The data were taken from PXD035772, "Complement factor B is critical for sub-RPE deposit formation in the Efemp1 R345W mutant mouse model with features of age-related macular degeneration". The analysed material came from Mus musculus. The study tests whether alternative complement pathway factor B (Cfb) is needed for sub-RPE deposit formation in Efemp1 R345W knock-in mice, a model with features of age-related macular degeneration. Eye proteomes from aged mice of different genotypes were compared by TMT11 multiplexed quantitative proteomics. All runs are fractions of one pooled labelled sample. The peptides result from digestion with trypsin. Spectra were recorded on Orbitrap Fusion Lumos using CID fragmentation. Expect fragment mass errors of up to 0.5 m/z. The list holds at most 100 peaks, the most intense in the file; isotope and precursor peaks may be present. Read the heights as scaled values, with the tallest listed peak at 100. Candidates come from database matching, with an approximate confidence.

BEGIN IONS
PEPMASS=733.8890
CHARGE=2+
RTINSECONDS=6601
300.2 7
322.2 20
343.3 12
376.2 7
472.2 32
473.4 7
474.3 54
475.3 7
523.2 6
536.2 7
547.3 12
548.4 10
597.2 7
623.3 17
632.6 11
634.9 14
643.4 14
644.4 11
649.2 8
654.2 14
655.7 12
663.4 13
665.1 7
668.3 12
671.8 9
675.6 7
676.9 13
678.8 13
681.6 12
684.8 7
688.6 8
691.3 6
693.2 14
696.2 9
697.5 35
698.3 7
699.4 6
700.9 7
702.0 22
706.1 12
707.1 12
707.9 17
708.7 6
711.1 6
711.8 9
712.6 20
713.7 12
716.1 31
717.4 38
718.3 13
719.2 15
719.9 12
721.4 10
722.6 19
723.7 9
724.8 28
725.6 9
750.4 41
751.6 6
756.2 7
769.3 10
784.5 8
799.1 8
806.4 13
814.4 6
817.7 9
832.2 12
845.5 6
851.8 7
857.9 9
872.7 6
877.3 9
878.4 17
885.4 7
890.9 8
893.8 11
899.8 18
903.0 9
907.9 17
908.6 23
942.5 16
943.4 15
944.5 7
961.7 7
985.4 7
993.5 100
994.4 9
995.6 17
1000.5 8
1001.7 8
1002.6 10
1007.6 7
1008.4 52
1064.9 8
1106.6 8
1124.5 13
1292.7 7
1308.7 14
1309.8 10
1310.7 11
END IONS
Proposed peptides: {"(tmt)-LEYDQDLSVR": 0.99}
Modifications: a TMT 6/10/11-plex tag on the N-terminus
Calculated mass: 1465.7616 Da
Mass error: +1.3 ppm
Intensity explained: 29%
Cleavages seen: 6 of 9
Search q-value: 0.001
Protein match: Sorting nexin-5 (Snx5, Q9D8U8)
Measured neutral mass: 1465.763 Da
Fragment ions: 993.5 b6; 474.3 y4; 750.4 b4; 717.4 y6; 472.2 b2; 724.8 p-H2O++; 995.6 y8; 878.4 b5; 1124.5 y9; 718.3 y6 M+1; 343.3 b1; 994.4 b6 M+1; 1292.7 b9; 473.4 b2 M+1; 475.3 y4 M+1; 814.4 y7-H2O